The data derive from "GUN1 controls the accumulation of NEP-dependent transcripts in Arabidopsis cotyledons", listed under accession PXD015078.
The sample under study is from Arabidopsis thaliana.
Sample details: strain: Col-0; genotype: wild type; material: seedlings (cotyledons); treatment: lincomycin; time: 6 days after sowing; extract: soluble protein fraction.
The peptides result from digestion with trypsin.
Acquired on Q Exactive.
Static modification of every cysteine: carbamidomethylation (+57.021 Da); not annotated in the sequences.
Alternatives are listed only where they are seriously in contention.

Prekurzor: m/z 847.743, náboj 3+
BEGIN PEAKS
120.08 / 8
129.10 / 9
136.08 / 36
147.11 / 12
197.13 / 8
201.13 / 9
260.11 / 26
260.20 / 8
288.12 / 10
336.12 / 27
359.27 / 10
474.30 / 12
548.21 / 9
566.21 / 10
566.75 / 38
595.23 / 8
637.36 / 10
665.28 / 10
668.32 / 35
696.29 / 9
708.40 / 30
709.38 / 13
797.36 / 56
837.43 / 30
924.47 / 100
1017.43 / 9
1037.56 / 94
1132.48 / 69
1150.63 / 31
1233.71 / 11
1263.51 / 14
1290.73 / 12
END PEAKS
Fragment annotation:
| m/z | ion |
|---|---|
| 147.11 | y1 |
| 260.20 | y2 |
| 359.27 | y3 |
| 474.30 | y4 |
| 637.36 | y5 |
| 708.40 | y6 |
| 837.43 | y7 |
| 924.47 | y8 |
| 1037.56 | y9 |
| 1150.63 | y10 |
| 668.32 | b6 |
| 797.36 | b7 |
| 1017.43 | b9 |
| 1132.48 | b10 |
| 566.75 | b10++ |
| 1263.51 | b11 |
| 696.29 | b12++ |
| 129.10 | y1-H2O |
| 201.13 | IS internal |
| 260.11 | MQ internal |
| 288.12 | SEA internal |
| 336.12 | YGD internal |
| 136.08 | immonium Y |
Rank 1: M[+15.9949]VHNGIEYGDMQLISEAYDVLK
ID confidence: 0.99
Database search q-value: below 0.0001
Observed mass: 2540.207 Da